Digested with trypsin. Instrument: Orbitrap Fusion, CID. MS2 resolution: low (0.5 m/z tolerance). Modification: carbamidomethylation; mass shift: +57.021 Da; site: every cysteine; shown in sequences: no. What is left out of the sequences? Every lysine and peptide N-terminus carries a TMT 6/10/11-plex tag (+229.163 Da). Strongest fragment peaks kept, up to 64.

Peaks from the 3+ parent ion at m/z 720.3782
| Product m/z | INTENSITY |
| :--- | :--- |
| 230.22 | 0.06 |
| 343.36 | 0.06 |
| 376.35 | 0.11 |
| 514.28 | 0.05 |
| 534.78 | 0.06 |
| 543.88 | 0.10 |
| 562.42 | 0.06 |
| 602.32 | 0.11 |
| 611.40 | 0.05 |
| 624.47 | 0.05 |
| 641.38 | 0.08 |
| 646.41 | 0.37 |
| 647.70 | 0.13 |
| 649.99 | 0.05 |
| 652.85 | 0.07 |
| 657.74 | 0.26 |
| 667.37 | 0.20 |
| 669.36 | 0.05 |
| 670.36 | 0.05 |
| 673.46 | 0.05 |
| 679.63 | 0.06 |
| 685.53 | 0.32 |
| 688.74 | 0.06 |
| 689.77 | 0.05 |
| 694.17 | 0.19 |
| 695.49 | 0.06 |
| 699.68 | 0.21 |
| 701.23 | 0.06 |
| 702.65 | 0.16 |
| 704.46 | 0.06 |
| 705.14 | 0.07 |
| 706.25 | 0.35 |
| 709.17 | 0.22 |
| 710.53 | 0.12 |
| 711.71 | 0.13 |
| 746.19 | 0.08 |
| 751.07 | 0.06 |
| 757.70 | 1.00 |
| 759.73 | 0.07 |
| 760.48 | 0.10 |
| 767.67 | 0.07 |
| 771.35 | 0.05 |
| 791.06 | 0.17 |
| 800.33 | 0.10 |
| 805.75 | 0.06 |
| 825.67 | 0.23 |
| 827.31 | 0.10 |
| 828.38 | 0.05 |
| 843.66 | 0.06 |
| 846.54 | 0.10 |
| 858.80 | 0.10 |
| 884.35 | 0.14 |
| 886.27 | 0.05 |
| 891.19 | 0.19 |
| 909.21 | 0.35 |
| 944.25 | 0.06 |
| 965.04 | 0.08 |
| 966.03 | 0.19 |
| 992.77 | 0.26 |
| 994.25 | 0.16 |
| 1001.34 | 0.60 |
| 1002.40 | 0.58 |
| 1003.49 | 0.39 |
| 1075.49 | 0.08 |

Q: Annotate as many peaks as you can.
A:
641.38 → y5
827.31 → y7 +SV
757.70 → y11^2+
543.88 → y12^3+ +D
858.80 → y13^2+ +S
909.21 → y14^2+ +T
343.36 → b1 +L
646.41 → b4 +TSD
846.54 → b6 +AE
602.32 → b7^2+ +K
667.37 → b8^2+ +E
710.53 → b9^2+ +S
825.67 → b11^2+ +VM
891.19 → b12^2+ +M
657.74 → y9^2+ or b8-H2O^2+

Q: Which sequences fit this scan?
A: LTSDAEKESVMMFGR
Chance of being right: 0.99
Lower-ranked matches: n/a

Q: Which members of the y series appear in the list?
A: y5, y7, y11, y12, y13 and y14.

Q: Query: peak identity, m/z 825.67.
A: m/z 825.67 represents b11^2+, namely the first 11 residues (LTSDAEKESVM), charge 2+.

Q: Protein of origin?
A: S1 RNA-binding domain-containing protein 1 (SRBD1, Q8N5C6), residues 509 to 523.